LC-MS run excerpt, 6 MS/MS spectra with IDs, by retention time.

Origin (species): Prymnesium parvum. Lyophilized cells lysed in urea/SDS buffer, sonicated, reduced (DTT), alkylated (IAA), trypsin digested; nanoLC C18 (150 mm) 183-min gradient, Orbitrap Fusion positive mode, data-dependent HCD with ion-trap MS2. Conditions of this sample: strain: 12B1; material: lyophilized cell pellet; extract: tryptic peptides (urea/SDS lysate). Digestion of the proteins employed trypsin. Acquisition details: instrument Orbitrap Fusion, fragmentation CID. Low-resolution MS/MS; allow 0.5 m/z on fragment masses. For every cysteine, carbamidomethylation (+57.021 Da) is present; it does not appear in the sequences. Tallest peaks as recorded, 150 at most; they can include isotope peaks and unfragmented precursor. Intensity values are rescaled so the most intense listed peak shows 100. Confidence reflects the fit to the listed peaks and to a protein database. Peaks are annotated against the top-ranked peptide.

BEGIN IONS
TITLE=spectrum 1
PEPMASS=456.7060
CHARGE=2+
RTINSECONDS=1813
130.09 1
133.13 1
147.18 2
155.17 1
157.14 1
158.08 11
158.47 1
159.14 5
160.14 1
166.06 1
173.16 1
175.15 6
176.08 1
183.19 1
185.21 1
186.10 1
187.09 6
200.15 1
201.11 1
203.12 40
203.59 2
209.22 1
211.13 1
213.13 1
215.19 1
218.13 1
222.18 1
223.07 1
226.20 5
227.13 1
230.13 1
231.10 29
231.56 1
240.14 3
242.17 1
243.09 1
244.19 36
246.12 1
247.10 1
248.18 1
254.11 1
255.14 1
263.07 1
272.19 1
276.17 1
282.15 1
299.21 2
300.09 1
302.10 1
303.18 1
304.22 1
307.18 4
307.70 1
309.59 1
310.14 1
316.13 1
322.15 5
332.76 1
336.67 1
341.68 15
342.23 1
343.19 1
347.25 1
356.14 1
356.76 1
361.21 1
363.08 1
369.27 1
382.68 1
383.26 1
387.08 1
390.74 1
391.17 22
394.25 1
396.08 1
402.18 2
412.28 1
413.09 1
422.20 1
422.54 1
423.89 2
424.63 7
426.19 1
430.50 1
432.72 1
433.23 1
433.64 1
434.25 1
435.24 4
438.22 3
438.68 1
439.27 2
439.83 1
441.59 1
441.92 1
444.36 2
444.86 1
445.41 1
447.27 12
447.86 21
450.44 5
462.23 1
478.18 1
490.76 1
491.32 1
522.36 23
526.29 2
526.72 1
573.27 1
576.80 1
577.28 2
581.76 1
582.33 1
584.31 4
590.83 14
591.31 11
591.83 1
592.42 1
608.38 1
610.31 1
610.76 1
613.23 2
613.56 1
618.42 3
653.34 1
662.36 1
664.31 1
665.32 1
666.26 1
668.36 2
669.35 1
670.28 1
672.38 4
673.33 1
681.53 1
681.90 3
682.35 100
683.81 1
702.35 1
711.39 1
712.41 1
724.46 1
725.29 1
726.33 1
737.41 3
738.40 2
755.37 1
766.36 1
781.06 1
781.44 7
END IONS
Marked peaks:
mz,ion
175.15,y1 +R
322.15,y2 +M(ox)
435.24,y3 +L
522.36,y4 +S
682.35,y5 +C
341.68,y5 2+
781.44,y6 +V
231.10,b2 +MV
391.17,b3 +C
591.31,b5 +SL
158.08,y1-NH3
203.12,a2
447.86,prec-H2O 2+
Likeliest peptide: MVCSLM(ox)R, 99%
Mods: oxidation on M6 | Precursor error: -5.8 ppm | Bonds covered: 6 of 6 | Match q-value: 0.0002 | Protein match: Small ribosomal subunit protein uS7 domain-containing protein (AB1Y20_010443, A0AB34IPS4) | Location: 63-69 | Taxon: Prymnesium parvum

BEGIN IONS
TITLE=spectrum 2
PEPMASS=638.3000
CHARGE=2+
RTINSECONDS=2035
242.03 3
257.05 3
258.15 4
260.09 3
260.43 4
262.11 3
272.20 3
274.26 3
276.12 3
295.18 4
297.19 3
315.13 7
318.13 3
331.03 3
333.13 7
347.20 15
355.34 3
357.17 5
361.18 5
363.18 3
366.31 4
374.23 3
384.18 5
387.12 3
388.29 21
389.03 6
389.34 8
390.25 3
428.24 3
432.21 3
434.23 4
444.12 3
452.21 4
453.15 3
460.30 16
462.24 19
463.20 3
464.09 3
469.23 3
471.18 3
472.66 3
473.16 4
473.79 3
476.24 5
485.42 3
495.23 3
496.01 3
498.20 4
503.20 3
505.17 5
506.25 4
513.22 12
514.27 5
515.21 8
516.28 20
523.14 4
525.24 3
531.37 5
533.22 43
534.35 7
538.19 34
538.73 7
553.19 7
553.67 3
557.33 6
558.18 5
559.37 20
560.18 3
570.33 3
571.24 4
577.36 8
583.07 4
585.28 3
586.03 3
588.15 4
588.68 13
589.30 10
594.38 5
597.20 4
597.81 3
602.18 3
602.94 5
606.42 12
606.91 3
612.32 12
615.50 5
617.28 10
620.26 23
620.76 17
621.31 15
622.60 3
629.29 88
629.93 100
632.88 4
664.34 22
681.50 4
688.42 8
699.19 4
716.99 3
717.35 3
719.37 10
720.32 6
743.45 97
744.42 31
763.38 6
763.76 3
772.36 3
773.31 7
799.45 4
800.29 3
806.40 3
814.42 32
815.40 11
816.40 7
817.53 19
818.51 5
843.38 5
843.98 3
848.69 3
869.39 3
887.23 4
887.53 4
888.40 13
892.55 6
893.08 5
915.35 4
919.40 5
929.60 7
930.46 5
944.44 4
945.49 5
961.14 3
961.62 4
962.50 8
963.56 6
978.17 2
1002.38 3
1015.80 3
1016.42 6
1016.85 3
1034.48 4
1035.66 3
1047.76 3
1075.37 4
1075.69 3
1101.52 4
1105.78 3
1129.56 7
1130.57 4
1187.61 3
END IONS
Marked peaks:
mz,ion
347.20,y3 +GDR
460.30,y4 +L
589.30,y5 +E
743.45,y7 +PG
814.42,y8 +A
538.19,y10 2+ +NM(ox)
588.68,y11 2+ +T
462.24,b4
533.22,b5 +A
1101.52,b11
272.20,y2-H2O
297.19,b3-H2O
515.21,b5-H2O
516.28,b5-NH3
612.32,b6-H2O
434.23,a4
629.29,prec-H2O 2+
463.20,b4 M+1
534.35,b5 M+1
744.42,y7 M+1
815.40,y8 M+1
Likeliest peptide: VTNM(ox)APGELGDR, 99%
Mods: oxidation on M4 | Precursor error: -5.5 ppm | Bonds covered: 8 of 11 | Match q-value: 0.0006 | Protein match: ABC transporter domain-containing protein (AB1Y20_013293, A0AB34IN09) | Location: 282-293 | Taxon: Prymnesium parvum

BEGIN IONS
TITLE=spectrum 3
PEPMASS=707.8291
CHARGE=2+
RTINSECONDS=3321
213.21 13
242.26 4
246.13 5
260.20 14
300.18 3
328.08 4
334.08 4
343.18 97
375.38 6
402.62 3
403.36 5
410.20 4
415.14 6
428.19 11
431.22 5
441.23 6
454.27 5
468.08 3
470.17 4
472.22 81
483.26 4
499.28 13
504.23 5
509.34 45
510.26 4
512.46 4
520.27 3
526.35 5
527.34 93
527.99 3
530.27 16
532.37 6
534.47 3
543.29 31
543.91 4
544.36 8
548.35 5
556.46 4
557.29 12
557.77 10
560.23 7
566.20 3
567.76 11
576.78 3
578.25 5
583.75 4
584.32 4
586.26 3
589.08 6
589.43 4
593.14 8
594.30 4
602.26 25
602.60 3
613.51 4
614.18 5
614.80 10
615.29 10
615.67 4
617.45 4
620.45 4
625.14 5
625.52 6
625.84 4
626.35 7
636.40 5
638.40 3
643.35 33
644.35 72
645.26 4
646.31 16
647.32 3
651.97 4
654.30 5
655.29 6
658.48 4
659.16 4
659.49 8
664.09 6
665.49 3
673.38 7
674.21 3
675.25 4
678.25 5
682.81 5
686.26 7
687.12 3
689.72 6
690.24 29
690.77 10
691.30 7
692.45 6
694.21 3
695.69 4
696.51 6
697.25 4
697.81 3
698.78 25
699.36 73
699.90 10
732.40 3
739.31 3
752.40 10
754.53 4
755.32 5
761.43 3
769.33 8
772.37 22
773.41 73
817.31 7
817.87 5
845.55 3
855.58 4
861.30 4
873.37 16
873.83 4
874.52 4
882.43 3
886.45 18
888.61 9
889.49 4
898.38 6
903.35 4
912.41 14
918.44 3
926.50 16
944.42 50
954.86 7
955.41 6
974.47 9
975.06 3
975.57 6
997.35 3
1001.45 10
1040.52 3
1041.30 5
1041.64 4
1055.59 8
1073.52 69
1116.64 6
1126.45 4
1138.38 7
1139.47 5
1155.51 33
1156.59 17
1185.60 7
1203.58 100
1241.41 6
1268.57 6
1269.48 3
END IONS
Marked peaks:
mz,ion
260.20,y2 +IK
589.43,y5 +TID
646.31,y6 +G
761.43,y7 +D
898.38,y8 +H
557.29,y10 2+ +TN
614.80,y11 2+ +D
654.30,b5
769.33,b6 +D
1040.52,b9 +GTI
1155.51,b10 +D
1268.57,b11 +I
499.28,b4-H2O
752.40,b6-NH3
698.78,prec-H2O 2+
647.32,y6 M+1
1156.59,b10 M+1
1269.48,b11 M+1
Likeliest peptide: WDTNHDGTIDIK, 90%
Mods: none | Precursor error: -6.2 ppm | Bonds covered: 9 of 11 | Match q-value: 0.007 | Protein match: EF-hand domain-containing protein (AB1Y20_020672, A0AB34JY38) | Location: 285-296 | Taxon: Prymnesium parvum

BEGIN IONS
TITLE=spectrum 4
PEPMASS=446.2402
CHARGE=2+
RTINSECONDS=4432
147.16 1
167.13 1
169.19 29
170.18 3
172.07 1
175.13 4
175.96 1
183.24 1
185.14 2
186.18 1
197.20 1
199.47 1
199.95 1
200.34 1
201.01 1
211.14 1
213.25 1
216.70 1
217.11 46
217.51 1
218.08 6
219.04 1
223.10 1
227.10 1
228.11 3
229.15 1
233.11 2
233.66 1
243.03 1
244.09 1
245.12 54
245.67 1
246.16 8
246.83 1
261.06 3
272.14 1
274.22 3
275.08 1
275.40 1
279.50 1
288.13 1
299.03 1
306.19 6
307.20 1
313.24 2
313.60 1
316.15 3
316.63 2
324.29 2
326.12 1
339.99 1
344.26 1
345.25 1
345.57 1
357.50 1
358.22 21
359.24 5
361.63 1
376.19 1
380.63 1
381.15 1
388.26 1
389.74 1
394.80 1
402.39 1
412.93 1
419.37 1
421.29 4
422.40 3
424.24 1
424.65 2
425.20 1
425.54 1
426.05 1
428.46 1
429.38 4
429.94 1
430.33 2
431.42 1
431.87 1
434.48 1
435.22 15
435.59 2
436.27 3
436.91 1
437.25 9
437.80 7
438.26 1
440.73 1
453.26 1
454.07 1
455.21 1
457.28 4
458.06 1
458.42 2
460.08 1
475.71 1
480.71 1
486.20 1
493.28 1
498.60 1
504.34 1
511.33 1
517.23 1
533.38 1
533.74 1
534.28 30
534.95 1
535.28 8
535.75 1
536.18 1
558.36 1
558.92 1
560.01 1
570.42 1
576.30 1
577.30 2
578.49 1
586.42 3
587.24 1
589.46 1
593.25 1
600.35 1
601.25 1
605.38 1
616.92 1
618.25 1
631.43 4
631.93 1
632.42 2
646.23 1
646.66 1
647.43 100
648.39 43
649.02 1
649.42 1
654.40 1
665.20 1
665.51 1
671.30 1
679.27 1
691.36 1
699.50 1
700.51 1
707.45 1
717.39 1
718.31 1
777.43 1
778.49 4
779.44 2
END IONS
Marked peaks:
mz,ion
175.13,y1 +R
306.19,y2 +M
435.22,y3 +E
534.28,y4 +V
647.43,y5 +L
324.29,y5 2+
778.49,y6 +M
245.12,b2 +LM
358.22,b3 +L
457.28,b4 +V
586.42,b5 +E
228.11,b2-NH3
217.11,a2
429.38,a4
437.25,prec-H2O 2+
359.24,b3 M+1
587.24,b5 M+1
648.39,y5 M+1
779.44,y6 M+1
Likeliest peptide: LMLVEMR, 99%
Mods: none | Precursor error: -6.6 ppm | Bonds covered: 6 of 6 | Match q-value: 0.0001 | Protein match: RRM domain-containing protein (AB1Y20_019138, A0AB34JTH0) | Location: 95-101 | Taxon: Prymnesium parvum

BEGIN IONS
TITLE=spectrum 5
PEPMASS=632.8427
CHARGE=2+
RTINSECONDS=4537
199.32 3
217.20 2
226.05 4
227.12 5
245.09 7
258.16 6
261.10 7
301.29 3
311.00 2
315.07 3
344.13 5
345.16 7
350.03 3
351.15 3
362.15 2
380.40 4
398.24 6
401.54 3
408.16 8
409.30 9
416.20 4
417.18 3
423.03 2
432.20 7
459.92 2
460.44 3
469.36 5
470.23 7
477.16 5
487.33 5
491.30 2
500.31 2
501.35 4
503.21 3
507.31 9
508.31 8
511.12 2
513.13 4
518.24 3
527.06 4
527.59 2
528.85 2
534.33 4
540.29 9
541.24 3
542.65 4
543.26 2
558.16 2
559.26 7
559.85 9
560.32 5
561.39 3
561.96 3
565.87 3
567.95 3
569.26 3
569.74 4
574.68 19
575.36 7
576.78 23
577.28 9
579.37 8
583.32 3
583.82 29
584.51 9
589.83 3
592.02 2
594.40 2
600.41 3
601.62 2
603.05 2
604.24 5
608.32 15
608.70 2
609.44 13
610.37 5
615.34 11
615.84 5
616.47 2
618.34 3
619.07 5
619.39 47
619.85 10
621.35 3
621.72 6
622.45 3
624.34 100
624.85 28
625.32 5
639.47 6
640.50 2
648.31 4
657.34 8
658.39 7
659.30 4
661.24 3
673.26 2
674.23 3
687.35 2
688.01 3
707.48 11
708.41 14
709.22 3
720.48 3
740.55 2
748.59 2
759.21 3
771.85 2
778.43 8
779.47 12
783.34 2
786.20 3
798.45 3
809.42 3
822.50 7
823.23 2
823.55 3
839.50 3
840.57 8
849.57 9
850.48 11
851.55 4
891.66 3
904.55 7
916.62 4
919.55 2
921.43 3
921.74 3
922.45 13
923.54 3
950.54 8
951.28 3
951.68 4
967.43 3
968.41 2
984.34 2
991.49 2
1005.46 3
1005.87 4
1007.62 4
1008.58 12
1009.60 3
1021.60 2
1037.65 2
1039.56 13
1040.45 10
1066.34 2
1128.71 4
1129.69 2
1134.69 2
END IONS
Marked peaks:
mz,ion
261.10,y2 +NK
408.16,y3 +F
507.31,y4 +V
608.32,y5 +T
707.48,y6 +V
778.43,y7 +A
849.57,y8 +A
950.54,y9 +T
1007.62,y10 +G
258.16,b3 +SGL
487.33,b6 +GTA
657.34,b8 +AV
398.24,b5-H2O
540.29,b7-H2O
839.50,b10-H2O
624.34,prec-H2O 2+
541.24,b7-H2O M+1
Likeliest peptide: SGLGTAAVTVFNK, 99%
Mods: none | Precursor error: -9.0 ppm | Bonds covered: 9 of 12 | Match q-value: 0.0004 | Protein match: NADH dehydrogenase [ubiquinone] flavoprotein 1, mitochondrial (AB1Y20_008439, A0AB34IT19) | Location: 345-357 | Taxon: Prymnesium parvum

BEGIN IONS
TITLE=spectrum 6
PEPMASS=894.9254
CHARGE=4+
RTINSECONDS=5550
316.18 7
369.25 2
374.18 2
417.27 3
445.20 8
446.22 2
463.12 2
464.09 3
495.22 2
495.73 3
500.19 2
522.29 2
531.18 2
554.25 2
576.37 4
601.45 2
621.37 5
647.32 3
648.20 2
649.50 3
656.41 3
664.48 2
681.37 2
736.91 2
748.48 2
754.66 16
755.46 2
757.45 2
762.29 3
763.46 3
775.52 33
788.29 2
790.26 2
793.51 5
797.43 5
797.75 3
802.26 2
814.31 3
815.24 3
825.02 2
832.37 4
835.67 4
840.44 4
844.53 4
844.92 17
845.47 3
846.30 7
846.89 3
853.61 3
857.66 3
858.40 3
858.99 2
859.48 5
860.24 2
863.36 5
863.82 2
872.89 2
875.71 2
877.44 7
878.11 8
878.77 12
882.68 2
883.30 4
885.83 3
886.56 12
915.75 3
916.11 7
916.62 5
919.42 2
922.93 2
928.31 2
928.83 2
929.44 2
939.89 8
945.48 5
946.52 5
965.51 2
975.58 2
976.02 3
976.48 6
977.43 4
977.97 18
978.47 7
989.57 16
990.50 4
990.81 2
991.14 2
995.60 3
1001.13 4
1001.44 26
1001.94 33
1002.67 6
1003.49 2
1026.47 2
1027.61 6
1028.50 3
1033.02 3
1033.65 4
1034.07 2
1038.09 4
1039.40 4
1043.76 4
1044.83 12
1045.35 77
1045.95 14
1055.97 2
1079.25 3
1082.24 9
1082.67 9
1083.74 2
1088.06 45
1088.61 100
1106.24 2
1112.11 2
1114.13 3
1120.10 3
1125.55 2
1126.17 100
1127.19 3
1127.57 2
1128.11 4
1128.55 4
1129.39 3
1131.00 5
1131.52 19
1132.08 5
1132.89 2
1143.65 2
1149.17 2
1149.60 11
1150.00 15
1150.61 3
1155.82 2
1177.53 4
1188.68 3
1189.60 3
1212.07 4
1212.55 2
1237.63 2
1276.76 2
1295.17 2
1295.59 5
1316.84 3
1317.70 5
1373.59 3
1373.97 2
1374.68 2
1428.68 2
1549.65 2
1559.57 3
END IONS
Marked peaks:
mz,ion
621.37,y5
793.51,y7 +GD
989.57,y9 +PV
1177.53,y11 +ST
1082.67,y20 2+
1131.52,y21 2+ +P
754.66,y21 3+
939.89,y27 3+
977.97,y28 3+ +N
1001.44,y29 3+ +A
1088.06,y31 3+ +EM
1149.60,y33 3+ +AI
316.18,b3 +MAI
445.20,b4 +E
576.37,b5 +M
647.32,b6 +A
832.37,b8 +NA
1188.68,b12
1150.00,b22 2+
1044.83,y30 3+ or b20-NH3 2+
446.22,b4 M+1
990.50,y9 M+1
Likeliest peptide: MAIEMANAIGGEKPVDYVNTHGTSTPVGDTMELK, 99%
Mods: none | Precursor error: -6.2 ppm | Bonds covered: 15 of 33 | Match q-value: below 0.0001 | Protein match: Nodulation protein E (AB1Y20_014637, A0AB34IBD7) | Location: 335-368 | Taxon: Prymnesium parvum